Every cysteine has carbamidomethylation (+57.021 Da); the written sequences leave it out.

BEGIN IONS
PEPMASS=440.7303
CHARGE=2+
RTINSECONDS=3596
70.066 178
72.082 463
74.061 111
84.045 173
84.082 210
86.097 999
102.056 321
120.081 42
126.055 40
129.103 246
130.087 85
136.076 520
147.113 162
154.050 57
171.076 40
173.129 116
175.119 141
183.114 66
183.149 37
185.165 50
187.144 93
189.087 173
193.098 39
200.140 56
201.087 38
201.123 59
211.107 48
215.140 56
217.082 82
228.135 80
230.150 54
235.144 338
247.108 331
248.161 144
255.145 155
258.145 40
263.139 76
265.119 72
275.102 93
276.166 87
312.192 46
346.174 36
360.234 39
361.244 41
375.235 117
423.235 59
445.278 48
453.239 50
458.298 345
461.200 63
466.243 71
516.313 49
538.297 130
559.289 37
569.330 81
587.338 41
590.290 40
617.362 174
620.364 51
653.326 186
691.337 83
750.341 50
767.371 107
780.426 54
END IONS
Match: LNDYVTR (0.99)
Modified residues: none
Molecular formula: C38H61N11O13
Calculated mass: 879.4450 Da
Precursor mass error: +1.2 ppm
Explained intensity: 38%
Bonds covered: 6 of 6
Protein match: Vacuolar protein sorting-associated protein 35 (VPS35, P34110)
Protein's organism: Saccharomyces cerevisiae
Precursor neutral mass: 879.446 Da
Annotated peaks: 175.119 = y1 +R | 276.166 = y2 +T | 375.235 = y3 +V | 538.297 = y4 +Y | 653.326 = y5 +D | 767.371 = y6 +N | 228.135 = b2 +LN | 750.341 = y6-NH3 | 211.107 = b2-NH3 | 200.140 = a2 | 72.082 = V immonium | 74.061 = T immonium | 86.097 = L/I immonium | 136.076 = Y immonium

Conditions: The origin of the sample is Saccharomyces cerevisiae. Sample details: treatment: anti-FLAG pull-down (bait Xrn1-FLAG); extract: SDS-PAGE in-gel tryptic digest. Protease for the digest: trypsin. Acquisition: HCD on Q Exactive.